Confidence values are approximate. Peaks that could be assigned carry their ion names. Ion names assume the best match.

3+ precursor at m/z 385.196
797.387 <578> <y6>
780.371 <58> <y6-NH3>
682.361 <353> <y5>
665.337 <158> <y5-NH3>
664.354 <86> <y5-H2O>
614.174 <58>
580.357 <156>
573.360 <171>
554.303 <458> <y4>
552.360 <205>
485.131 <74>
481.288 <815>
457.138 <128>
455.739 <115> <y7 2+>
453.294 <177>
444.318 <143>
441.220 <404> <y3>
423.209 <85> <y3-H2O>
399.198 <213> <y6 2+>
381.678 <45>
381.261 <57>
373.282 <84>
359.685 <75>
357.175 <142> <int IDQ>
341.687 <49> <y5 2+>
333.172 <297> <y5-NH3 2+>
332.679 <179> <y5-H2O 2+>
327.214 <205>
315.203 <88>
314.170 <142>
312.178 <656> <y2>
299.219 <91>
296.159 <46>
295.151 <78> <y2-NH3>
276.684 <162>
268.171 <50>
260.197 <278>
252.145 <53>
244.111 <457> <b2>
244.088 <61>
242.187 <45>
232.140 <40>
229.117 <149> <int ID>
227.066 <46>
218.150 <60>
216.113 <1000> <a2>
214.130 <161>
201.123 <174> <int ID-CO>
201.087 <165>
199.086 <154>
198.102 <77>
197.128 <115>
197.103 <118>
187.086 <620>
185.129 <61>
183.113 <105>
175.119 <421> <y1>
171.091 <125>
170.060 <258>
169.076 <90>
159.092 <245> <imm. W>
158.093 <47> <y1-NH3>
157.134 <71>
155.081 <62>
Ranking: {"GWIDQLEHR": 0.99}
Formula: C51H76N16O15; Theoretical neutral mass: 1152.5676 Da; Share of listed intensity explained: 53%; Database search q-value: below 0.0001; Protein match: dihydroneopterin aldolase (SPO1362, Q5LTQ1); Protein positions: 170-178; Protein's organism: Ruegeria pomeroyi; Stretches of unproven order: G1-W2
Likely also present: GRLPGVEALLK/3 at m/z 384.91, with b2 214.13, y2 260.20, b3 327.21, y3 373.28, y4 444.32, b5 481.29, y5 573.36, b6 580.36

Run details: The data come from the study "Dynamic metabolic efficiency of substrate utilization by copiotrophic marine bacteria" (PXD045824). The study's record names Alteromonas macleodii and Ruegeria pomeroyi DSS-3. Sample details: strain: DSS-3; material: cells; medium: acetate. The digesting enzyme was trypsin. Recorded on Orbitrap Fusion.